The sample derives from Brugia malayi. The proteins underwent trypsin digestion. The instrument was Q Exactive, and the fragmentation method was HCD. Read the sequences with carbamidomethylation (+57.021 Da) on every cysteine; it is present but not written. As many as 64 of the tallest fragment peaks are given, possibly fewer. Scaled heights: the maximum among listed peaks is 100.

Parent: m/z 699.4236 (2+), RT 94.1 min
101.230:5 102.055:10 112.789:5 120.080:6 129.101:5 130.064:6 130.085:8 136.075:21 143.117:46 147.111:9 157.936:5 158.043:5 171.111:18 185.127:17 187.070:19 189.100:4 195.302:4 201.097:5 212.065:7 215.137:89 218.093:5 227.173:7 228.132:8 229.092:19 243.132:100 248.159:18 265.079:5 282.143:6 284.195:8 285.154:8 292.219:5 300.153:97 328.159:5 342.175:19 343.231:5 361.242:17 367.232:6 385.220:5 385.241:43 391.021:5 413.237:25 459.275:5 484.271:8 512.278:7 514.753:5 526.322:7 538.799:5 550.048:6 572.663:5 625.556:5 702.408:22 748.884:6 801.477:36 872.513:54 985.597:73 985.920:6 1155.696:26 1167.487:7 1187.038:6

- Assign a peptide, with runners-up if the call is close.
  LEGILAVNNILTK
Confidence: confident

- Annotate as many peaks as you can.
  immonium E	102.055
y1-H2O	129.101
y1-NH3	130.085
internal GI-CO	143.117
y1	147.111
internal GI	171.111
internal LA	185.127
internal EG	187.070
internal NN-CO	201.097
a2	215.137
internal IL	227.173
internal NI	228.132
internal NN	229.092
b2	243.132
y2	248.159
b3-H2O	282.143
internal GIL	284.195
internal AVN	285.154
b3	300.153
internal VNN	328.159
internal NNI	342.175
y3-H2O	343.231
y3	361.242
a4	385.241
b4	413.237
b5	526.322
y6	702.408
y7	801.477
y8	872.513
y9	985.597
y11	1155.696